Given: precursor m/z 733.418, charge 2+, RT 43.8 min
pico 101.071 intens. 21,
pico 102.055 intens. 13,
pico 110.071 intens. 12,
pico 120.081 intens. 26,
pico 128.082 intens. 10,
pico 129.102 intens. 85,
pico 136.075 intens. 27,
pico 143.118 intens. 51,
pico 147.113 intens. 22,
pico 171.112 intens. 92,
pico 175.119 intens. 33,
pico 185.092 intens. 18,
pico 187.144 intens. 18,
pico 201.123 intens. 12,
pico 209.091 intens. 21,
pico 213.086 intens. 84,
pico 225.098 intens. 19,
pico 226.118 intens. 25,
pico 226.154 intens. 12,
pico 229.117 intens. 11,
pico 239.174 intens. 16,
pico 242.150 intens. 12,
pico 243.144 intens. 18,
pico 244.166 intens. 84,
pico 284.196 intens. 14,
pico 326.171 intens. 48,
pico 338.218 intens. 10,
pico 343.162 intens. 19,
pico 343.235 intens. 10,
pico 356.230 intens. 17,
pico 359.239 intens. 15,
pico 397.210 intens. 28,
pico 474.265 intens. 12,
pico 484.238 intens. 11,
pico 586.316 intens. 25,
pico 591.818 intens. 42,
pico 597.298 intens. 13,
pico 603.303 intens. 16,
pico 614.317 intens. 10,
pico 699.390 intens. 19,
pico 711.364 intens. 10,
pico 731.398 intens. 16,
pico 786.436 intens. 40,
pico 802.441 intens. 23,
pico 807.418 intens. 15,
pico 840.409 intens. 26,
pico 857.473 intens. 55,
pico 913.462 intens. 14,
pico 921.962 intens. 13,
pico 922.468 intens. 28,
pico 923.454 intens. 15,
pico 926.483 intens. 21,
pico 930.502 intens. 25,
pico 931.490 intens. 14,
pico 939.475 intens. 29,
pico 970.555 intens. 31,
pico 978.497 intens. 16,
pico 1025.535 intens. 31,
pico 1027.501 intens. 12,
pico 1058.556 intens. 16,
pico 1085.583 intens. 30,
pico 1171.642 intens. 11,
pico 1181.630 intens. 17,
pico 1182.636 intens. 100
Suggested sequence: AVIPDIASLNEVPK
Match probability: 0.99
Explained intensity: 49%
Termini: one end was not made by the enzyme
Order not shown by the fragments: A1-V2, S8-L9, N10-E11
Fragment annotation: 1182.64 = y11 | 171.11 = b2 | 129.10 = y1-18 | 244.17 = y2 | 857.47 = y8 | 143.12 = a2 | 326.17 = int. IPD | 591.82 = y11^2+ | 786.44 = y7 | 970.56 = y9 | 1085.58 = y10 | 397.21 = int. PDIA | 586.32 = y5 | 147.11 = y1 | 343.16 = int. NEV | 284.20 = b3 | 102.06 = Imm-E | 226.15 = y2-18 | 484.24 = int. PDIAS | 343.24 = y3

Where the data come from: For digestion, trypsin was used. The fragmentation method was HCD, and the measurements were made on Orbitrap Fusion.